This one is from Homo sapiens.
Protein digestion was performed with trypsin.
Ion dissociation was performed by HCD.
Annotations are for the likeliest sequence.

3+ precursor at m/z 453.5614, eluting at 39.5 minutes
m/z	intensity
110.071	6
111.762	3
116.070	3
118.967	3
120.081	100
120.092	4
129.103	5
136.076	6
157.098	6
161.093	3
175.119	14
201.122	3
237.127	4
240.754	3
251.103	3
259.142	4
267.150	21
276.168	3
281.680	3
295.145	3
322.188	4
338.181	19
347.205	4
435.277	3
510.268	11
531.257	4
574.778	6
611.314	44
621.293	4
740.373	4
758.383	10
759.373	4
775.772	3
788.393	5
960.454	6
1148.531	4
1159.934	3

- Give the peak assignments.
  175.12 → y1 +R
322.19 → y2 +F
435.28 → y3 +L
788.39 → y6 +SEH
960.45 → y8 +GD
531.26 → y9 2+ +T
1148.53 → y10 +S
574.78 → y10 2+
110.07 → H immonium
120.08 → F immonium

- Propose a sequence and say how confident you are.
  IPSTGDSEHLFR (confident, 99%)